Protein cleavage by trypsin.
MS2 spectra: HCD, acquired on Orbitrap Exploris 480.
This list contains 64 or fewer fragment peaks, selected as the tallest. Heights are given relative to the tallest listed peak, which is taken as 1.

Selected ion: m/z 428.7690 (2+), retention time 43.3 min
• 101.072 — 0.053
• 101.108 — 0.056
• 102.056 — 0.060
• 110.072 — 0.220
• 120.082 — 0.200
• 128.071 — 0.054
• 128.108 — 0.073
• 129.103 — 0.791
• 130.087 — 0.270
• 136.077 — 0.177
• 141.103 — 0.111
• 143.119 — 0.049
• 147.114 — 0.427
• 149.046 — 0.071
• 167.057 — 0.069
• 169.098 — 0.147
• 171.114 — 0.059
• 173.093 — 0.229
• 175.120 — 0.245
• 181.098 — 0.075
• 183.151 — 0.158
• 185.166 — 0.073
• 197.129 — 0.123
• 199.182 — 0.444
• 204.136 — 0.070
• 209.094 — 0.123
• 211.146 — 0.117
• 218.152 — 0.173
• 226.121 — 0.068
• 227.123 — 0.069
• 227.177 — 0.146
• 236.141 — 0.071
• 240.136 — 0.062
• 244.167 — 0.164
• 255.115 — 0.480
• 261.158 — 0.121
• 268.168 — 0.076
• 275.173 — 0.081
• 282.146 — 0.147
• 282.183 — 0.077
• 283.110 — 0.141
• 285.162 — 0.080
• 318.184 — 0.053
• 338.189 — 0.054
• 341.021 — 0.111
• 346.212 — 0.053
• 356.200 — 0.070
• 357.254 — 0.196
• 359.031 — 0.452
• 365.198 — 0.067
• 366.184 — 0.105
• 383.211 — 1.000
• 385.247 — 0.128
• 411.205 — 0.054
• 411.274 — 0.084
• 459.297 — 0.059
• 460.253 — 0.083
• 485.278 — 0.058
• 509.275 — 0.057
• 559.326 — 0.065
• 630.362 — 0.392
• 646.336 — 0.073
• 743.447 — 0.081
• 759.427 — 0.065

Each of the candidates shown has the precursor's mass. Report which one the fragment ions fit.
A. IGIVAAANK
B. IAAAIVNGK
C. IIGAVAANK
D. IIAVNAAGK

D, which is IIAVNAAGK. b and y ion matches: 4 for A, 3 for B, 5 for C and 9 for D.

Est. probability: 0.99
Fragment ions:
ion	m/z
y1 +K	147.114
y2 +G	204.136
y3 +A	275.173
y4 +A	346.212
y5 +N	460.253
y6 +V	559.326
y7 +A	630.362
y8 +I	743.447
b2 +II	227.177
y1-H2O	129.103
y1-NH3	130.087
a2	199.182
immonium K	101.108